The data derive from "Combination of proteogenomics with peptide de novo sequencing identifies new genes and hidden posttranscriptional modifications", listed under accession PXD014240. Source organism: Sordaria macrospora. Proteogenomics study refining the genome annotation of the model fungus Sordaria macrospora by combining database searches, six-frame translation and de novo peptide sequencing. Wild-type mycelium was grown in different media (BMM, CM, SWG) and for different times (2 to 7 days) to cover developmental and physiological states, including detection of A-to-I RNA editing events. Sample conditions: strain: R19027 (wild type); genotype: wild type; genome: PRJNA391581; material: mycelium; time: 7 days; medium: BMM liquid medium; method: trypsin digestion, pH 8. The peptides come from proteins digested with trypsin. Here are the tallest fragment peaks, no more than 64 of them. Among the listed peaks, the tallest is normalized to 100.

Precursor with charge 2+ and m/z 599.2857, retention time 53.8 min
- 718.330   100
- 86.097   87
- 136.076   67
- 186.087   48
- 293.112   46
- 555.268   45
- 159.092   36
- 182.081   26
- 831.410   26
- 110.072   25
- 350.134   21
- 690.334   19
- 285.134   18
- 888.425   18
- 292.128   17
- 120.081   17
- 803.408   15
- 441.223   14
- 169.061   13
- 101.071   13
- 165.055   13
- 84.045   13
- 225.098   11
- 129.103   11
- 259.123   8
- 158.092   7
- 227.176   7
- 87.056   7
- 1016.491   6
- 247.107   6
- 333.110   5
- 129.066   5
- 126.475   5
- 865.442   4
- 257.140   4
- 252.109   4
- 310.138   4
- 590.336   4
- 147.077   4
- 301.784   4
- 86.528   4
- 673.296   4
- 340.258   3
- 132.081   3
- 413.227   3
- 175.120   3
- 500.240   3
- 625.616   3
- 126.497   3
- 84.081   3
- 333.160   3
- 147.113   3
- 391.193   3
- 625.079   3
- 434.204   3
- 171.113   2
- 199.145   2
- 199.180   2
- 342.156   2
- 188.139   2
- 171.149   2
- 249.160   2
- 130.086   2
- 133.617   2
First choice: HFGVNYLGQY (high)
Modifications: none | Chemical formula: C57H76N14O15 | Calculated mass: 1196.5615 Da | Intensity explained: 76% | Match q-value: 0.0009 | Protein: Uncharacterized protein (SMACR_03183, A0A8S8ZYU0) | Species: Sordaria macrospora | Termini: one end was not made by the enzyme
Labelled peaks: 84.045 imm. Q-NH3, 86.097 imm. L/I, 87.056 imm. N, 101.071 imm. Q, 110.072 imm. H, 120.081 imm. F, 136.076 imm. Y, 158.092 int GQ-CO, 171.113 int LG, 182.081 y1, 186.087 int GQ, 257.140 a2, 285.134 b2, 292.128 y2-H2O, 293.112 y2-NH3, 310.138 y2, 342.156 b3, 350.134 y3-NH3, 391.193 int NYL, 413.227 a4, 434.204 int GVNY, 441.223 b4, 500.240 b9-NH3 2+, 555.268 b5, 690.334 a6, 718.330 b6, 831.410 b7, 888.425 b8, 1016.491 b9